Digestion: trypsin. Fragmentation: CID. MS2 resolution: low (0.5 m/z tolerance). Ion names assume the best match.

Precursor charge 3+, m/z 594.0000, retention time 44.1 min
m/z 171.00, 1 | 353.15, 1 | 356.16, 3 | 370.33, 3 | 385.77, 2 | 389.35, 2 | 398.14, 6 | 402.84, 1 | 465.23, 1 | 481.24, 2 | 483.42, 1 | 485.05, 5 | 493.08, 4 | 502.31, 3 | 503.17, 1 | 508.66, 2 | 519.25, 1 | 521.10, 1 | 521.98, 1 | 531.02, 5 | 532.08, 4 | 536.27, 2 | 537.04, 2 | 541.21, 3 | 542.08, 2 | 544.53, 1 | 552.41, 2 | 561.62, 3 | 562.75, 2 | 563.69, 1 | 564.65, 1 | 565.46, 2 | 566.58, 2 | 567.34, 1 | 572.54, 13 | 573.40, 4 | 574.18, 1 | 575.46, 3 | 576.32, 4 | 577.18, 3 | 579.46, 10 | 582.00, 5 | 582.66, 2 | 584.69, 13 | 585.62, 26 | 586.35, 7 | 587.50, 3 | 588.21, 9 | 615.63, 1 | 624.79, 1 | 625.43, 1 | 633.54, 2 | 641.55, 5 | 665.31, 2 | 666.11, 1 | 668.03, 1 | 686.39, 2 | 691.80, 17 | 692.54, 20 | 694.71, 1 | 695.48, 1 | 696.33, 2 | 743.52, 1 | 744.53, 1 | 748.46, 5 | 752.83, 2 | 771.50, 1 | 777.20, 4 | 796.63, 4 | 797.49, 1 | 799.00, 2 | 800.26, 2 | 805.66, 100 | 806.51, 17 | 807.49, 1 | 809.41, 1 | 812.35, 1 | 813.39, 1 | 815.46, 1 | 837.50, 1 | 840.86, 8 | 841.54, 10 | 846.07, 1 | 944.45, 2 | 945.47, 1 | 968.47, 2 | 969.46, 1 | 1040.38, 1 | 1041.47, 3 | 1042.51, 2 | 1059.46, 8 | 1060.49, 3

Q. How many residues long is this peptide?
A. 18 residues.

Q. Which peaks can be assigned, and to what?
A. 968.47: y9, 485.05: y9(2+), 541.21: y10(2+), 641.55: y12(2+), 691.80: y13(2+), 748.46: y14(2+), 777.20: y15(2+), 805.66: y16(2+), 840.86: y17(2+), 398.14: b5, 481.24: b6-18, 588.21: p-18(3+), 969.46: y9 M+1

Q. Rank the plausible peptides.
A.
1. VAGGITTVIPTPEGDKPK: 99%

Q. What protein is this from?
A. Permease (SAMN02745229_03969, A0A1M6FTV0, Butyrivibrio fibrisolvens), residues 71 to 88.